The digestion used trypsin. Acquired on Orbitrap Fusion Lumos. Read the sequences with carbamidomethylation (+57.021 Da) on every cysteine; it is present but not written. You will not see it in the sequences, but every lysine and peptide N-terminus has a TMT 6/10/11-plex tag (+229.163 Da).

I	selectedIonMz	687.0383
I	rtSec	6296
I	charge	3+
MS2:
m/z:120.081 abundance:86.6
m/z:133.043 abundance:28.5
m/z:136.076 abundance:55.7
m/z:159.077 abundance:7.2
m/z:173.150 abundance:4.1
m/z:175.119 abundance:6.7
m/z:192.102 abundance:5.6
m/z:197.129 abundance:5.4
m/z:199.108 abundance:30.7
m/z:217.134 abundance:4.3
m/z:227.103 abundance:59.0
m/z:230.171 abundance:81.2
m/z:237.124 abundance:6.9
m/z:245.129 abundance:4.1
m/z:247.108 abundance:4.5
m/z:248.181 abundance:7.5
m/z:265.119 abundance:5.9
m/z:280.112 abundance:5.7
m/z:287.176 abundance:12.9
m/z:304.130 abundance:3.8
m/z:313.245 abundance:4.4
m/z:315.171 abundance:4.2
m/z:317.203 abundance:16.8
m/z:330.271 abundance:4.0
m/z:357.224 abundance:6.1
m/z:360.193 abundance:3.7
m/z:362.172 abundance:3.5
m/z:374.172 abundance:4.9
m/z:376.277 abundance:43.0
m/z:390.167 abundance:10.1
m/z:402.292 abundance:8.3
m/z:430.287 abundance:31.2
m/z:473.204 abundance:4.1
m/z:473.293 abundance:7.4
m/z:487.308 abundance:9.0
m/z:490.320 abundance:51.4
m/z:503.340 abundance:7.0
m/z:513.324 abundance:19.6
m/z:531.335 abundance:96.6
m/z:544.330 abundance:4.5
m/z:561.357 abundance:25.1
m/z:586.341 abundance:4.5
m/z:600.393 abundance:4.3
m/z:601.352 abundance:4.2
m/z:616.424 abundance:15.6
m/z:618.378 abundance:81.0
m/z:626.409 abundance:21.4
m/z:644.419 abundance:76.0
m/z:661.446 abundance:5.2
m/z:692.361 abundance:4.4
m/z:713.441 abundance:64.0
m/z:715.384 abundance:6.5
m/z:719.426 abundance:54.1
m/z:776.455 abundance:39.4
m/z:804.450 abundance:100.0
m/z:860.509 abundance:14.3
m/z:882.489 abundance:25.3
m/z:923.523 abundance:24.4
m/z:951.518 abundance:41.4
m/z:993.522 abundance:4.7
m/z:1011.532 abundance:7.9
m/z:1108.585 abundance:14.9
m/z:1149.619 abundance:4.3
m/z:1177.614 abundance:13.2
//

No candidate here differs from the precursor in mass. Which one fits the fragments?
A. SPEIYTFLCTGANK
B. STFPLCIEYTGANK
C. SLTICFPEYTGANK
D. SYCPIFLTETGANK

C

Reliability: near certain
Assignments:
ion	m/z
b5+	804.450
b3+	531.335
imm. F	120.081
intact tag	230.171
y4+	618.378
b4+	644.419
internal PE	227.103
imm. Y	136.076
y5+	719.426
y2+	490.320
y1+	376.277
b6+	951.518
a5+	776.455
b2+	430.287
internal PE-CO	199.108
imm. C(cam)	133.043
y6+	882.489
y3+	561.357
a6+	923.523
b4-H2O+	626.409
b3-H2O+	513.324
b1+	317.203
a4+	616.424
y8+	1108.585
b8+	1177.614
internal PEY	390.167
a2+	402.292
y7+	1011.532
y2-NH3+	473.293
internal TG	159.077
a3+	503.340
internal YT-CO	237.124
internal YT	265.119
internal FPE	374.172
y7-H2O+	993.522
internal YT-H2O	247.108
y3-NH3+	544.330
internal FP-CO	217.134
a8+	1149.619
y4-NH3+	601.352
internal FP	245.129